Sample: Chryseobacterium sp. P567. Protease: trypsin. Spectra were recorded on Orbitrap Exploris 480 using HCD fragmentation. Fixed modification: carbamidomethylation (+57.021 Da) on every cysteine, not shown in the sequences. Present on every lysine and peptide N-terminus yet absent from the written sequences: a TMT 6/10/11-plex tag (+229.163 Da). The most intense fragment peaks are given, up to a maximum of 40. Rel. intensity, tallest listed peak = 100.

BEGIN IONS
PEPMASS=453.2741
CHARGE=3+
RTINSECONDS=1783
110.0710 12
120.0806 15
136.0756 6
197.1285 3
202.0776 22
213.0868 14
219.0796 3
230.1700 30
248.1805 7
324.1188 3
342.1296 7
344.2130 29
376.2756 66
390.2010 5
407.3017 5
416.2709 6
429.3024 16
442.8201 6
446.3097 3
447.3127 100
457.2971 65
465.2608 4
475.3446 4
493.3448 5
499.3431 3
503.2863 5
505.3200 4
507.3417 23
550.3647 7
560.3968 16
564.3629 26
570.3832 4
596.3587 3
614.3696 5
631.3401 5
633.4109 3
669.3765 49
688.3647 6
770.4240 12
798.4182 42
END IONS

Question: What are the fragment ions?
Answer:
376.2756 y1 +K
447.3127 y2 +A
560.3968 y3 +L
344.2130 b1 +N
457.2971 b2 +L
669.3765 b4 +PD
798.4182 b5 +E
429.3024 a2
770.4240 a5
213.0868 internal PD
324.1188 internal PDE-H2O
342.1296 internal PDE
230.1700 intact tag

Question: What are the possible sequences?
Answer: NLPDELAK
Confidence: secure